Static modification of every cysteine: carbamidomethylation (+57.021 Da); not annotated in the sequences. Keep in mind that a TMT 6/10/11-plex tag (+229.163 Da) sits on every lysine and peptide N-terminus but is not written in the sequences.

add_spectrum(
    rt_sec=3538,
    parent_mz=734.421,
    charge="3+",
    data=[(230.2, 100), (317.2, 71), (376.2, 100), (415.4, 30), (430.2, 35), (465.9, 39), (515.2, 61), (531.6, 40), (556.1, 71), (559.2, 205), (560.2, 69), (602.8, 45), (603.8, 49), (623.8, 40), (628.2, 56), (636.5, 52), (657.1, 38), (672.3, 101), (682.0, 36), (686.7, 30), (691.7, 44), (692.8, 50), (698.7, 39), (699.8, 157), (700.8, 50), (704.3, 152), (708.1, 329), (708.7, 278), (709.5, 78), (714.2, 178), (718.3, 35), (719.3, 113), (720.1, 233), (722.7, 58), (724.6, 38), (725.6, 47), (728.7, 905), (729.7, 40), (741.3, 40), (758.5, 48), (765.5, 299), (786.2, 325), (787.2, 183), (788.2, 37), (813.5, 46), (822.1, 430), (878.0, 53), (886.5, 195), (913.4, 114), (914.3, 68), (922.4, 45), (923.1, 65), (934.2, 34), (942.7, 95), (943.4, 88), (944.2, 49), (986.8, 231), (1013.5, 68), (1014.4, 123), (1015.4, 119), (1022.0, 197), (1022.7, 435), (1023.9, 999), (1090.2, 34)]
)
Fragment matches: 317.2 b1 | 376.2 y1 | 430.2 b2 | 559.2 b3 | 560.2 b3 isotope | 602.8 y8²⁺ | 636.5 b9²⁺ | 672.3 b4 | 686.7 b10²⁺ | 699.8 y10-NH3²⁺ or y10-H2O²⁺ | 708.1 y10²⁺ | 728.7 precursor-H2O³⁺ | 758.5 y4 | 765.5 y11²⁺ | 786.2 b5 | 787.2 b5 isotope | 822.1 y12²⁺ | 886.5 y13²⁺ | 913.4 b14²⁺ | 943.4 y14²⁺
ID: SLELNPNNCTALLRK
Confidence: 0.99
PTMs: only the fixed ones | Share of listed intensity explained: 44% | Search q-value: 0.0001 | Protein match: Protein SGT1 homolog (Sugt1, Q9CX34) | Neutral mass: 2200.241 Da

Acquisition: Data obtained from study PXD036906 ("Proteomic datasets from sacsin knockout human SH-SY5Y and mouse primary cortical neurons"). Sample from Mus musculus. Digestion protease: trypsin. Peptide fragmentation: CID. Fragment masses are of low resolution, good to about 0.5 m/z.